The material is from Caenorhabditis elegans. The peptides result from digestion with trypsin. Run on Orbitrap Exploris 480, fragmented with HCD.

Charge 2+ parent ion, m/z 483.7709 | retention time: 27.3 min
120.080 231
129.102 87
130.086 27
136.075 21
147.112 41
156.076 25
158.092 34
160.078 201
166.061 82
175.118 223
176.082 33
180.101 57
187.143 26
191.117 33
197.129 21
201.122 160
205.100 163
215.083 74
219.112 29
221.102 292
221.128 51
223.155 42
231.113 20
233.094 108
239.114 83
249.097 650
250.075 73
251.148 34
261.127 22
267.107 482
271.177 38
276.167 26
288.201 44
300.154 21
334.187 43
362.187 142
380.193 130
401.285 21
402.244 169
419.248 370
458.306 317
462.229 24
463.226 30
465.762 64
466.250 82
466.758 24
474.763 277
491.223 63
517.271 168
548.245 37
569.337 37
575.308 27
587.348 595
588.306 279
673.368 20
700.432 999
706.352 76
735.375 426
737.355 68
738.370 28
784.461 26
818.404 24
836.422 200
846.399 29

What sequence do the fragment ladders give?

For precursor m/z 483.7709 and charge 2+: neutral mass 965.527 Da.

y series (read from the C-terminus; start 19.018, water plus a proton):
y1 175.118: +156.100 = R
y2 288.201: +113.083 = L/I
y3 401.285: +113.084 = L/I
y4 458.306: +57.021 = G
y5 587.348: +129.042 = E
y6 700.432: +113.084 = L/I
Subtracting the last y ion from MH+: 266.10 = a gap that could be E + H

Series: b; read from: N-terminus; start: a proton (1.007):
b2 267.107: +266.100 = a gap that could be E + H
b3 380.193: +113.086 = L/I

Sequence with mass gaps: (266.100 Da)LEGLLR. Each L may be isoleucine.

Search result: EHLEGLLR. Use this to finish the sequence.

The gap of 266.100 is EH, calculated 266.102.
Peptide mass: 965.529 Da (calculated).

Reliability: secure
Assigned peaks: 700.432 is y6; 249.097 is b2-H2O; 587.348 is y5; 267.107 is b2; 419.248 is y7++; 458.306 is y4; 474.763 is precursor-H2O++; 175.118 is y1; 380.193 is b3; 239.114 is a2; 491.223 is b4-H2O; 288.201 is y2; 223.155 is int. HL-CO; 271.177 is y2-NH3; 569.337 is y5-H2O; 548.245 is b5-H2O; 251.148 is int. HL; 158.092 is y1-NH3; 401.285 is y3; 300.154 is int. LEG